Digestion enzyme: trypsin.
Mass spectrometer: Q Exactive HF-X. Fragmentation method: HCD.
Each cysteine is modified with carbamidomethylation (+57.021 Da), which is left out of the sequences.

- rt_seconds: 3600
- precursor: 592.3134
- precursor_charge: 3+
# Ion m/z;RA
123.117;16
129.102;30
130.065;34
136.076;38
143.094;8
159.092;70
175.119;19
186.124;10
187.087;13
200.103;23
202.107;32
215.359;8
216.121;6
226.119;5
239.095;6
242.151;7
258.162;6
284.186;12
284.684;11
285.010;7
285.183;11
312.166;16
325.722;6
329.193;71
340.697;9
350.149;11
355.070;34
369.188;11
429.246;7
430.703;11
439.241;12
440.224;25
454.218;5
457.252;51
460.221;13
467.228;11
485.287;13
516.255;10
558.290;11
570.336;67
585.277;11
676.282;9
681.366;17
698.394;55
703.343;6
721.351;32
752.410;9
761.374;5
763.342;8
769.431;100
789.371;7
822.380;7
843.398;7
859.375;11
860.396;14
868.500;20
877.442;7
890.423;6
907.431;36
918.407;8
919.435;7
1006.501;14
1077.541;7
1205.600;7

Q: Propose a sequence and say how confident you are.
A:
* GKGSVEYWVAQIQPGR (almost certain)

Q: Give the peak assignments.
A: 769.43 y7, 329.19 y3, 159.09 immonium W, 570.34 y5, 698.39 y6, 457.25 y4, 136.08 immonium Y, 907.43 b8, 721.35 b7, 440.22 y4-NH3, 200.10 AQ internal, 868.50 y8, 175.12 y1, 681.37 y6-NH3, 312.17 b4-H2O, 1006.50 b9, 439.24 y4-H2O, 350.15 YW internal, 558.29 b6, 186.12 b2, 752.41 y7-NH3, 1077.54 b10, 429.25 b5, 1205.60 b11, 242.15 QI internal, 703.34 b7-H2O, 454.22 b8++, 226.12 b3-NH3